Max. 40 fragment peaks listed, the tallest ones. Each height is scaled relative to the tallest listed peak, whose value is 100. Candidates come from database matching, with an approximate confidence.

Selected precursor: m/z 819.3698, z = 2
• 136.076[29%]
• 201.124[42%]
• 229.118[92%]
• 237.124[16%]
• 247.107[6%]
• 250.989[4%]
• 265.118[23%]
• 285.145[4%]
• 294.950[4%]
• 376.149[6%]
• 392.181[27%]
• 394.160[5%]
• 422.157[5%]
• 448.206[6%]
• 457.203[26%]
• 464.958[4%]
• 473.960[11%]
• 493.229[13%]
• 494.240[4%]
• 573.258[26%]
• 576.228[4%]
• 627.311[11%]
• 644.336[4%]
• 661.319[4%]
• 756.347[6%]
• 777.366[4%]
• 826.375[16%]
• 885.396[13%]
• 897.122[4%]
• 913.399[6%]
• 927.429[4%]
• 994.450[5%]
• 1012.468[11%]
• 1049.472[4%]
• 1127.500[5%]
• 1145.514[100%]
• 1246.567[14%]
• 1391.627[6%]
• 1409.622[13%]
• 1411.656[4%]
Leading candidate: VEYTPYEEGLHSVD
Estimated confidence: 99%
PTMs: none
Elemental formula: C73H104N16O27
Calculated mass: 1636.7257 Da
Bond coverage: 7 of 13
Species: Homo sapiens
Residues the ladder does not order: V1-E2, P5-Y6, G9-L10, H11-D14
Annotated peaks: 136.076 -> imm(Y); 201.124 -> a(2); 229.118 -> b(2); 237.124 -> int YT-CO; 247.107 -> int YT-H2O; 265.118 -> int YT; 376.149 -> int EYT-H2O; 392.181 -> b(3); 394.160 -> int EYT; 422.157 -> int YEE; 457.203 -> y(4); 493.229 -> b(4); 573.258 -> y(10)^2+; 576.228 -> int PYEEG; 627.311 -> y(6); 756.347 -> y(7); 885.396 -> y(8); 1127.500 -> y(10)-H2O; 1145.514 -> y(10); 1246.567 -> y(11); 1409.622 -> y(12)

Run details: Source organism: Homo sapiens. Which fragmentation method? HCD.